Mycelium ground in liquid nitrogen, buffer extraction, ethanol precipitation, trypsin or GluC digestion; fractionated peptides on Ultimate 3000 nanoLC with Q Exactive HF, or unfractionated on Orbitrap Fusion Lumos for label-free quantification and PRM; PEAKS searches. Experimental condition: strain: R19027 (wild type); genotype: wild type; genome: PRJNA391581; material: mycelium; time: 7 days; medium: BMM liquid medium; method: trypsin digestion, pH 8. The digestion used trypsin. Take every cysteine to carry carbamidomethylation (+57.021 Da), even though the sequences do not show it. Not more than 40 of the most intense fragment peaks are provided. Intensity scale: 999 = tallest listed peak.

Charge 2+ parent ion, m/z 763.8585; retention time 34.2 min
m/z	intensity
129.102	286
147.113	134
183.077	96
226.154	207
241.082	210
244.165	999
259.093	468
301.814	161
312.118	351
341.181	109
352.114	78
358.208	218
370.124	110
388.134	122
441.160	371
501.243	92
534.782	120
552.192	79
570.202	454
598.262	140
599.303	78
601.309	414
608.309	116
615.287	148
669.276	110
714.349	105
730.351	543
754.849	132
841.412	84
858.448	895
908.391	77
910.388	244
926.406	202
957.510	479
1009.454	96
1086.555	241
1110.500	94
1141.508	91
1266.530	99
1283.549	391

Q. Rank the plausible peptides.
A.
- [-17.0265]-QAEEEVKEGWNPK (confidence 99%)

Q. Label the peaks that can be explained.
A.
147.113,y1+
244.165,y2+
358.208,y3+
601.309,y5+
730.351,y6+
858.448,y7+
957.510,y8+
1086.555,y9+
608.309,y10++
183.077,b2+
312.118,b3+
441.160,b4+
570.202,b5+
669.276,b6+
926.406,b8+
1283.549,b11+
129.102,y1-H2O+
226.154,y2-H2O+
341.181,y3-NH3+
841.412,y7-NH3+
534.782,y9-H2O++
599.303,y10-H2O++
552.192,b5-H2O+
908.391,b8-H2O+
1266.530,b11-NH3+
754.849,precursor-H2O++
241.082,internal-EE-H2O
259.093,internal-EE
370.124,internal-EEE-H2O
388.134,internal-EEE
501.243,internal-KEGW

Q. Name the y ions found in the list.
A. y1, y2, y3, y5, y6, y7, y8, y9 and y10.